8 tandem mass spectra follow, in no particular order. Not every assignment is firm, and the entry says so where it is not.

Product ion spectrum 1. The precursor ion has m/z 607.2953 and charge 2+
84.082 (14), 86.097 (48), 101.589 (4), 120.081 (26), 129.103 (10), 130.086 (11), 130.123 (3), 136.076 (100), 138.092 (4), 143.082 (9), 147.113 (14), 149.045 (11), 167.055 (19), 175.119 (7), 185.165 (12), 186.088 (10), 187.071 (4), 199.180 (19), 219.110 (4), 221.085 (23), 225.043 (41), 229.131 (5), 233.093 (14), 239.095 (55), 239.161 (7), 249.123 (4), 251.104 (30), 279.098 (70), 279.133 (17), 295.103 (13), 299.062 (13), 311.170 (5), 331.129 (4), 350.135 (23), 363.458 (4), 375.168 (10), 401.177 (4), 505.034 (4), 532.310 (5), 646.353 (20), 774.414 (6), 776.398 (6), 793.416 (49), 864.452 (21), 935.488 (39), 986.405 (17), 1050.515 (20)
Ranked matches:
1. YDAAFNSQAVK (firm, 99%)
Peak labels: 147.113: y1 | 532.310: y5 | 646.353: y6 | 793.416: y7 | 864.452: y8 | 935.488: y9 | 1050.515: y10 | 279.098: b2 | 350.135: b3 | 129.103: y1-18 | 130.086: y1-17 | 776.398: y7-17 | 251.104: a2 | 143.082: AA internal | 187.071: DA internal | 219.110: AF internal | 401.177: NSQA internal | 84.082: imm(K-17) | 120.081: imm(F) | 136.076: imm(Y)

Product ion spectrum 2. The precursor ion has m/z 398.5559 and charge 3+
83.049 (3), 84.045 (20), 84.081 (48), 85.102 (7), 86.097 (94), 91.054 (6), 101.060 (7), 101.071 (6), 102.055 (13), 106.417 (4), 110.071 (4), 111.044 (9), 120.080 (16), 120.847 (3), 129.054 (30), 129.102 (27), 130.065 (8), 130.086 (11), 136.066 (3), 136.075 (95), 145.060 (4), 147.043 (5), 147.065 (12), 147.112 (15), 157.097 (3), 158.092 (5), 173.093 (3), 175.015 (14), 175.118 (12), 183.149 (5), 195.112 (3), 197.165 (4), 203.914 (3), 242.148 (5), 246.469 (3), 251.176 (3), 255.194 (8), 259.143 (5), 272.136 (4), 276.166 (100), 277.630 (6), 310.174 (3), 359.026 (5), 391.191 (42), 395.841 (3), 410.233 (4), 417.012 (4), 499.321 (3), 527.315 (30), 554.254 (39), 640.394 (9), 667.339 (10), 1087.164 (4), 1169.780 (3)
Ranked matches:
1. KLGVELYDTR (firm, 99%)
Peak labels: 175.118: y1 | 276.166: y2 | 391.191: y3 | 554.254: y4 | 277.630: y4(2+) | 667.339: y5 | 527.315: b5 | 640.394: b6 | 158.092: y1-17 | 259.143: y2-17 | 499.321: a5 | 129.102: GV-28 internal | 157.097: GV internal | 84.045: imm(E-18) | 84.081: imm(K-17) | 86.097: imm(L/I) | 102.055: imm(E) | 136.075: imm(Y)

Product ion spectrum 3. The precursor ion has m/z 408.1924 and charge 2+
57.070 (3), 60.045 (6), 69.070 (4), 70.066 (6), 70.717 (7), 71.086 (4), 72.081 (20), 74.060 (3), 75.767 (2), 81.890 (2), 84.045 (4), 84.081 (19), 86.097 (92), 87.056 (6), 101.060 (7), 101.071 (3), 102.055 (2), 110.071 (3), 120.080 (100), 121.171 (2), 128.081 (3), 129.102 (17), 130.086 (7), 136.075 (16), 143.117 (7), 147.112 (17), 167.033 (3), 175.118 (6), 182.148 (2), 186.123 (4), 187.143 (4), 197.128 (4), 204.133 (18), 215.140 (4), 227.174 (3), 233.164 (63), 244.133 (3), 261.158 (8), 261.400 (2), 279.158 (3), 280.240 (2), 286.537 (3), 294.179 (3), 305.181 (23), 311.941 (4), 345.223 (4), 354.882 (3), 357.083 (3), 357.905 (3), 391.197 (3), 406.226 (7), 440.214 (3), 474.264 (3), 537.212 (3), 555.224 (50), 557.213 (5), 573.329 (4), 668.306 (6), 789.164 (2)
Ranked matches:
1. FIC[+45.9877]TTGK (good, 90%)
Peak labels: 147.112: y1 | 204.133: y2 | 305.181: y3 | 406.226: y4 | 555.224: y5 | 668.306: y6 | 261.158: b2 | 129.102: y1-18 | 130.086: y1-17 | 186.123: y2-18 | 537.212: y5-18 | 233.164: a2 | 74.060: imm(T) | 84.081: imm(K-17) | 86.097: imm(L/I) | 120.080: imm(F)

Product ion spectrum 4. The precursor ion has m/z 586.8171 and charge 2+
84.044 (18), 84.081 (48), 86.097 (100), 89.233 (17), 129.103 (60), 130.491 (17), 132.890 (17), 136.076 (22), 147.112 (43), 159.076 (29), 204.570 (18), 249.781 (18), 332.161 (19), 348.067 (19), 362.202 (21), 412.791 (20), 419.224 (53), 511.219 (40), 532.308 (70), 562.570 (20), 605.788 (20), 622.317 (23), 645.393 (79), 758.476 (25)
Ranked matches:
1. GENNLIIGSQK (firm, 99%)
Peak labels: 147.112: y1 | 362.202: y3 | 419.224: y4 | 532.308: y5 | 645.393: y6 | 758.476: y7 | 129.103: y1-18 | 511.219: b5-17 | 159.076: a2 | 84.044: imm(E-18) | 84.081: imm(K-17) | 86.097: imm(L/I)

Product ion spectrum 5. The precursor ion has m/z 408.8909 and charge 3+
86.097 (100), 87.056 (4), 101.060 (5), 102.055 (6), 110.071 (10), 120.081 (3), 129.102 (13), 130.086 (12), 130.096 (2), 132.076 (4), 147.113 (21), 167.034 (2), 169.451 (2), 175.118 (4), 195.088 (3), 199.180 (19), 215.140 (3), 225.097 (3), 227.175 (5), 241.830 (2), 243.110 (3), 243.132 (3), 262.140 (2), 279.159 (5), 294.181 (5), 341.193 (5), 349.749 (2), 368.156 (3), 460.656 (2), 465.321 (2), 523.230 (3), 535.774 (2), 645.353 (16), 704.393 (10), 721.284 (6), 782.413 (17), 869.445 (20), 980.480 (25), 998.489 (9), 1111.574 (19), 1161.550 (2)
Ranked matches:
1. LIESHEQQIK (firm, 99%)
Peak labels: 147.113: y1 | 645.353: y5 | 782.413: y6 | 869.445: y7 | 998.489: y8 | 1111.574: y9 | 227.175: b2 | 129.102: y1-18 | 130.086: y1-17 | 980.480: y8-18 | 199.180: a2 | 215.140: IE-28 internal | 225.097: SH internal | 243.132: IE internal | 86.097: imm(L/I) | 102.055: imm(E) | 110.071: imm(H)

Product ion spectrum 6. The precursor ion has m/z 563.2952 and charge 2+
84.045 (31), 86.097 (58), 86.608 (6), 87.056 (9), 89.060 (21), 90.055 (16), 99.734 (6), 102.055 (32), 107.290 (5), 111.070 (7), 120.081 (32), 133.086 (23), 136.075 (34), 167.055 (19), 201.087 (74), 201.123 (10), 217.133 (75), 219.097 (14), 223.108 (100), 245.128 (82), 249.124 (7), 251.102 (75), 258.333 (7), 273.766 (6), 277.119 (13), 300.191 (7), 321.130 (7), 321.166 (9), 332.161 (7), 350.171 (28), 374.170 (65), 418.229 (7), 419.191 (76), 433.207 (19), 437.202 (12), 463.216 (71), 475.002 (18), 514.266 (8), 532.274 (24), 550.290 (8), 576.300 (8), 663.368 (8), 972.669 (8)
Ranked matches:
1. SYVSIIPFEA (tentative, 50%)
2. SYVSILPFEA (tentative, 50%)
Peak labels (best match): 90.055: y1 | 219.097: y2 | 463.216: y4 | 576.300: y5 | 251.102: b2 | 350.171: b3 | 437.202: b4 | 550.290: b5 | 663.368: b6 | 201.087: y2-18 | 332.161: b3-18 | 419.191: b4-18 | 532.274: b5-18 | 223.108: a2 | 201.123: SI internal | 217.133: PF-28 internal | 245.128: PF internal | 249.124: FE-28 internal | 277.119: FE internal | 300.191: VSI internal | 374.170: PFE internal | 84.045: imm(E-18) | 86.097: imm(L/I) | 102.055: imm(E) | 120.081: imm(F) | 136.075: imm(Y)

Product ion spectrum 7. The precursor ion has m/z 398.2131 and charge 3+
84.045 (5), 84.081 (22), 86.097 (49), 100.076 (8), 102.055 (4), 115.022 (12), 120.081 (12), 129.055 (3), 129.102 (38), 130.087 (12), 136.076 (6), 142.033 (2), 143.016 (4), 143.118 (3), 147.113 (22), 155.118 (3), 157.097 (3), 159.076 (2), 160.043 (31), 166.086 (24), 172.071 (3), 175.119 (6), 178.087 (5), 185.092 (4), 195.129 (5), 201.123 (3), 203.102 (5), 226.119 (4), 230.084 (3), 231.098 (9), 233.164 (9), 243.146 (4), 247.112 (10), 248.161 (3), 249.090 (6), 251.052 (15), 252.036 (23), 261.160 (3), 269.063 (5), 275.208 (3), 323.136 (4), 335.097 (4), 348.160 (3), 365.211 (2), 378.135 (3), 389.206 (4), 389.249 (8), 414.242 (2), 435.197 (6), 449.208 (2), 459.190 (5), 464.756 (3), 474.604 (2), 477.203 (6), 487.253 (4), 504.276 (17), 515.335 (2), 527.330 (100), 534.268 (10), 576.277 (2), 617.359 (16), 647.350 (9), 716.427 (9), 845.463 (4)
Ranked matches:
1. VM(ox)TEVLDNKK (firm, 99%)
Peak labels: 147.113: y1 | 275.208: y2 | 389.249: y3 | 195.129: y3(2+) | 504.276: y4 | 617.359: y5 | 716.427: y6 | 845.463: y7 | 247.112: b2 | 348.160: b3 | 477.203: b4 | 576.277: b5 | 129.102: y1-18 | 130.087: y1-17 | 487.253: y4-17 | 414.242: y7-18(2+) | 464.756: y8-18(2+) | 459.190: b4-18 | 449.208: a4 | 378.135: M(ox)TE internal | 84.045: imm(E-18) | 84.081: imm(K-17) | 86.097: imm(L/I) | 102.055: imm(E)

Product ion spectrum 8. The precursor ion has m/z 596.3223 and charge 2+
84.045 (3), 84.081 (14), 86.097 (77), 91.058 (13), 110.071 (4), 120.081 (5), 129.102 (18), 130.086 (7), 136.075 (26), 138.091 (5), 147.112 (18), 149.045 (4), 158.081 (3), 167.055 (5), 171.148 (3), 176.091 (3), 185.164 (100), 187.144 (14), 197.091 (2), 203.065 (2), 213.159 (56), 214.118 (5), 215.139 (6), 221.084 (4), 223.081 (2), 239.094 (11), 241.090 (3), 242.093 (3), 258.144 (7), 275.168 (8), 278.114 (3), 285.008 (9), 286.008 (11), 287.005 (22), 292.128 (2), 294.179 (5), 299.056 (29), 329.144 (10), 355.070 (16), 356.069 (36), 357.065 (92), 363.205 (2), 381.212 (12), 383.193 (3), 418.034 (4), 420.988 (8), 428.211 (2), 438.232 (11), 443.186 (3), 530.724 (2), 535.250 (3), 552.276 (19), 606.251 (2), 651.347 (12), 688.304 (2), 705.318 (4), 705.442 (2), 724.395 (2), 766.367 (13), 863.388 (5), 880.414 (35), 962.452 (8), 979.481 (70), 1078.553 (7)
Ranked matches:
1. IVVNDVNYQK (firm, 99%)
Peak labels: 147.112: y1 | 275.168: y2 | 438.232: y3 | 552.276: y4 | 651.347: y5 | 766.367: y6 | 880.414: y7 | 979.481: y8 | 1078.553: y9 | 213.159: b2 | 129.102: y1-18 | 130.086: y1-17 | 258.144: y2-17 | 535.250: y4-17 | 863.388: y7-17 | 962.452: y8-17 | 185.164: a2 | 214.118: VN internal | 278.114: NY internal | 292.128: YQ internal | 329.144: VND internal | 428.211: VVND internal | 443.186: NDVN internal | 84.045: imm(Q-17) | 84.081: imm(K-17) | 86.097: imm(L/I) | 136.075: imm(Y)

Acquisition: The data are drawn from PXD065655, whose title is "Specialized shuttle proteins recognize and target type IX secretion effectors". Source species: Flavobacterium johnsoniae. Protease: trypsin. For these measurements the instrument was Q Exactive Plus. Fragment peaks have been charge-reduced to 1+ wherever their charge could be determined.